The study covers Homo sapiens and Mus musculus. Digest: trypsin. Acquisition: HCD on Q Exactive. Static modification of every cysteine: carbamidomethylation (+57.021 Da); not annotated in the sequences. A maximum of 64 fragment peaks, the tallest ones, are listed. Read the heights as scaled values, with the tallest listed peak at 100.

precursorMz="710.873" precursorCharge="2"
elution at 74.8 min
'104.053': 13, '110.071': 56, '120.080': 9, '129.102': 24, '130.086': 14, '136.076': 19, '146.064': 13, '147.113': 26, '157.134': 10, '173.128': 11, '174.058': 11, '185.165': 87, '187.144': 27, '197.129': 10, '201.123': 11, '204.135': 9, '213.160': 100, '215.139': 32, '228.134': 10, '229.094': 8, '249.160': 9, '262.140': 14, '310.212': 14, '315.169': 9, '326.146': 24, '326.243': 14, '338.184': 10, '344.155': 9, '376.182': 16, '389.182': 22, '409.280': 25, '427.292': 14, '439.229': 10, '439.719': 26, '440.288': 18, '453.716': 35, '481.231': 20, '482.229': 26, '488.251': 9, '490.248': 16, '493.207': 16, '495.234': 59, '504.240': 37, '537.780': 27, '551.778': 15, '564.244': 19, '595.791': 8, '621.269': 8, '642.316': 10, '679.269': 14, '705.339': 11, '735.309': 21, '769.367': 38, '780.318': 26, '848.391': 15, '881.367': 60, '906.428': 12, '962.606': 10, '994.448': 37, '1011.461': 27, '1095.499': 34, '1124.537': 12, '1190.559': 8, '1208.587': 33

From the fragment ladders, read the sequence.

The precursor at m/z 710.873, charge 2+, has a neutral mass of 1419.731 Da.

For the y series, read from the C-terminus and start from water plus a proton (19.018):
y1 147.113: +128.095 = K
y2 204.135: +57.022 = G
y4 493.207: +289.072 = possibly C(+57.02) + E
y5 564.244: +71.037 = A
y6 679.269: +115.025 = D
y7 780.318: +101.049 = T
y8 881.367: +101.049 = T
y9 994.448: +113.081 = L/I
y10 1095.499: +101.051 = T
y11 1208.587: +113.088 = L/I
From the last y ion to the whole peptide (MH+): 212.15 = possibly L/I + V

b series, reading in from the N-terminus, initial value a proton (1.007):
b2 213.160: +212.153 = possibly L/I + V
b3 326.243: +113.083 = L/I
b4 427.292: +101.049 = T

Sequence with mass gaps: <212.153>LTLTTDA<289.072>GK. Any L could be I.

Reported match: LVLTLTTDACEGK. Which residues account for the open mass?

- LV: calculated 212.152, observed 212.153
- C(+57.02)E: calculated 289.073, observed 289.072
Peptide mass: 1419.728 Da (calculated).

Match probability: 99%
Fragment annotation: 147.113 y1; 204.135 y2; 493.207 y4; 564.244 y5; 679.269 y6; 780.318 y7; 881.367 y8; 994.448 y9; 1095.499 y10; 1208.587 y11; 213.160 b2; 326.243 b3; 427.292 b4; 129.102 y1-H2O; 130.086 y1-NH3; 315.169 y3-H2O; 595.791 y11-H2O++; 409.280 b4-H2O; 185.165 a2